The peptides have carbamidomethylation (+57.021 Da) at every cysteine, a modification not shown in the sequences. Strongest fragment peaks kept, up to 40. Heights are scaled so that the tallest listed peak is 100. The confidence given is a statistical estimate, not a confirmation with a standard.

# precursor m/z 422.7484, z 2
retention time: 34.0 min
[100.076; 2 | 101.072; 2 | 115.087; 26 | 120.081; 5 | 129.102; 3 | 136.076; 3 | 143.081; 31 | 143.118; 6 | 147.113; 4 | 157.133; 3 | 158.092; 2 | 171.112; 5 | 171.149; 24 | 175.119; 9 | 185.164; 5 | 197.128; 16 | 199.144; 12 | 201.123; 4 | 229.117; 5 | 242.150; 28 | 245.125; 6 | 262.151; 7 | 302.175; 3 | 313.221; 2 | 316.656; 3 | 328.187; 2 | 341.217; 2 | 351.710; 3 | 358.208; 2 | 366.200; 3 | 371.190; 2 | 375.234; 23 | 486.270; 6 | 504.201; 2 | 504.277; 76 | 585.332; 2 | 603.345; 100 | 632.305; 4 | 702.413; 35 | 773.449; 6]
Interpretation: AAVVEISR [very strong]
Modifications: none; Share of listed intensity explained: 88%; Cleavages seen: 7 of 7; Taxon: Marchantia polymorpha; Precursor neutral mass: 843.482 Da
Peak assignments:
* 175.119 = y1
* 262.151 = y2
* 375.234 = y3
* 504.277 = y4
* 603.345 = y5
* 302.175 = y5++
* 702.413 = y6
* 351.710 = y6++
* 773.449 = y7
* 143.081 = b2
* 242.150 = b3
* 341.217 = b4
* 158.092 = y1-NH3
* 245.125 = y2-NH3
* 358.208 = y3-NH3
* 486.270 = y4-H2O
* 585.332 = y5-H2O
* 115.087 = a2
* 313.221 = a4
* 143.118 = AV-CO internal
* 171.112 = AV internal
* 171.149 = VV-CO internal
* 199.144 = VV internal
* 201.123 = IS internal
* 229.117 = VE internal
* 328.187 = VVE internal

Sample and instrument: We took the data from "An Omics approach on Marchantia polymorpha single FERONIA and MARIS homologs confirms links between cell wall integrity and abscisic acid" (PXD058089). Sampled organism(s): Marchantia polymorpha. Recorded for this sample: run type: fraction series; material: thallus with rhizoids; pooled conditions: Tak-1, Tak-2, Mpfer-1, Mpmri-1; extract: strong cation exchange fractionation; fraction: SCX fraction 5. The digestion used trypsin. Instrument: Q Exactive Plus; fragmentation: HCD.